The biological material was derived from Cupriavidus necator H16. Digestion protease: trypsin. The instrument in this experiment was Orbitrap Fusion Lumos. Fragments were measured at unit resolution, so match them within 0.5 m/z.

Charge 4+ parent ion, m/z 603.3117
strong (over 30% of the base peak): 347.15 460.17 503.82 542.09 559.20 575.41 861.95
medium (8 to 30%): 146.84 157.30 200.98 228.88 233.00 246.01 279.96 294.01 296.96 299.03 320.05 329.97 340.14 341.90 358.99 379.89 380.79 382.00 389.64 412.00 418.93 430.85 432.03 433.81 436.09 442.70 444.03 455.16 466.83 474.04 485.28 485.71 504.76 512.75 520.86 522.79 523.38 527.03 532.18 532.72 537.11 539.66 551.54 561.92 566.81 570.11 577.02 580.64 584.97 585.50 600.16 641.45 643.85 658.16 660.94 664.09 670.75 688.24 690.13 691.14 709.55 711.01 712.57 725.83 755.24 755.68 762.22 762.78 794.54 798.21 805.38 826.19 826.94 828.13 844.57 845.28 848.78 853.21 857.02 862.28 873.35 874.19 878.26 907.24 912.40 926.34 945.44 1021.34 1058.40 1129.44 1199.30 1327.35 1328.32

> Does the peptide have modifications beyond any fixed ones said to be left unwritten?
No modification to report.

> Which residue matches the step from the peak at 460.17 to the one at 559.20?
The spacing of 99.03 matches valine (V), whose residue mass is 99.07.

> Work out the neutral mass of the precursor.
Take the m/z, subtract 1.00728, multiply what remains by 4, and you get 2409.218 Da.

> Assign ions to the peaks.
y3 +ATR	347.15
y4 +L	460.17
y5 +V	559.20
y6 +E	688.24
y9 +GGA	873.35
b4	340.14
b6++ +KE	299.03
b12++	600.16
b19++	861.95
b20++ +E	926.34

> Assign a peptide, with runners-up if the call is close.
GAPNKEGGHDVHGAPLGGAEVLATR (99%)

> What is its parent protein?
Transketolase (tktA, Q0K6Z9), residues 262 to 286.

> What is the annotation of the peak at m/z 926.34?
m/z 926.34 is identified as b20++, representing the first 20 residues (GAPNKEGGHDVHGAPLGGAE), charge 2+.

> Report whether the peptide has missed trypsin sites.
1: after K5.